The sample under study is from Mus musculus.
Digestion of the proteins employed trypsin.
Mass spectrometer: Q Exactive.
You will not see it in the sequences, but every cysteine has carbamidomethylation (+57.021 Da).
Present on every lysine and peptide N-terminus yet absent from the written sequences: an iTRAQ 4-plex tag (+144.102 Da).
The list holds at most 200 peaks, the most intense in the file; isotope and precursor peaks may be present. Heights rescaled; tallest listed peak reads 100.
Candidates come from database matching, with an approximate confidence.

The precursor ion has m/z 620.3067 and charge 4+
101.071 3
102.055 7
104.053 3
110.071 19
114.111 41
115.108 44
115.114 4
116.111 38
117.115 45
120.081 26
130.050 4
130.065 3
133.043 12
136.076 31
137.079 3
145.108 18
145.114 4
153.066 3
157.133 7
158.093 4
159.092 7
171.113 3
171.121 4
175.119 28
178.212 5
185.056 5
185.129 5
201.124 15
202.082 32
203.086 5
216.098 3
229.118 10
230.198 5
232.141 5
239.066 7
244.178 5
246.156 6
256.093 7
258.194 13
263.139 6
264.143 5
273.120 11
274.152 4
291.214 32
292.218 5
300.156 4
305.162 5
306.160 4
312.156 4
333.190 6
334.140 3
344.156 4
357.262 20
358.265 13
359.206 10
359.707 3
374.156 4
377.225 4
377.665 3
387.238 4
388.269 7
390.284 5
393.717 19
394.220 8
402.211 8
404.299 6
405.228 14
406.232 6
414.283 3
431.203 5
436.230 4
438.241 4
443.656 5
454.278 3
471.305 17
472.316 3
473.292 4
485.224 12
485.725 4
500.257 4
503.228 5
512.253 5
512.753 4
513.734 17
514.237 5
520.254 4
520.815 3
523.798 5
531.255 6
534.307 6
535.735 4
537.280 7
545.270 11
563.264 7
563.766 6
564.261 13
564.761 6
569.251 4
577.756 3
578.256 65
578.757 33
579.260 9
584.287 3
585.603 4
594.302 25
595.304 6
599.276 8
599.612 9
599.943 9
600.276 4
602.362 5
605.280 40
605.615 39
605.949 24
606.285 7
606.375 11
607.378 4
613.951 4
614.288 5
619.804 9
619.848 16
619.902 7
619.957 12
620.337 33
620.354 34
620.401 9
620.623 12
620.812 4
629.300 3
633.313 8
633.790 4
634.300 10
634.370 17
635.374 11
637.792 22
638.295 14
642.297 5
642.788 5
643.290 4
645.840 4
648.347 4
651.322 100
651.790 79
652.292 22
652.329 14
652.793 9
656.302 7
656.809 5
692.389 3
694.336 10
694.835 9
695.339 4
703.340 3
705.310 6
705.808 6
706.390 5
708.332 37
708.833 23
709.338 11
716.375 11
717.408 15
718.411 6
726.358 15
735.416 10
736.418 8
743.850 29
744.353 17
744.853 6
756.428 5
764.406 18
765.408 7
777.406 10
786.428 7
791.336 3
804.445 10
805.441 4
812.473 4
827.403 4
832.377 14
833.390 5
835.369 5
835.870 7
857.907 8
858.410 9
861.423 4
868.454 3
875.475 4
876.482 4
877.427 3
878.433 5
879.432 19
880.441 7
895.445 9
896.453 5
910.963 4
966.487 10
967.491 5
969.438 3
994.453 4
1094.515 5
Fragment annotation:
mz,ion
102.06,Imm-E
110.07,Imm-H
114.11,tag reporter
115.11,tag reporter
115.11,tag reporter
116.11,tag reporter
117.12,tag reporter
120.08,Imm-F
145.11,tag ion
157.13,internal LA-CO
158.09,y1-NH3
171.11,internal LG
175.12,y1
185.13,internal LA
201.12,internal LD-CO
216.10,internal TN
229.12,internal LD
232.14,b1
273.12,internal GTN
300.16,internal ALD
305.16,y2-NH3
333.19,b2
334.14,internal GEF
436.23,y3
485.22,b8 2+
485.73,b8 2+ isotope
513.73,b9 2+
514.24,b9 2+ isotope
520.25,y4-NH3
537.28,y4
545.27,b4
569.25,b10-H2O 2+
578.26,b10 2+
578.76,b10 2+ isotope
579.26,b10 2+ 2nd isotope
594.30,y5
595.30,y5 isotope
633.31,y6-H2O
634.30,y6-NH3
642.79,b11-H2O 2+
643.29,b11-H2O 2+ isotope
651.32,y6
651.79,b11 2+
652.29,b11 2+ isotope
652.33,y6 isotope
652.79,b11 2+ 2nd isotope
703.34,b6
708.33,b12 2+
708.83,b12 2+ isotope
709.34,b12 2+ 2nd isotope
743.85,b13 2+
744.35,b13 2+ isotope
744.85,b13 2+ 2nd isotope
764.41,y7
765.41,y7 isotope
832.38,b7
857.91,b15 2+
858.41,b15 2+ isotope
861.42,y8-H2O
879.43,y8
880.44,y8 isotope
969.44,b8
First choice: STPDGTEHGEFLALDLGGTNFR
Est. probability: 99%
Mods: only the fixed ones
Chemical formula: C105[13C]3H164N29[15N]O37
Error: +1.3 ppm
Bonds covered: 18 of 21
Protein match: Hexokinase-2 (Hk2, O08528)
Position in protein: 70-91
Order taken from the database: P3-D4, G5-T6, N20-F21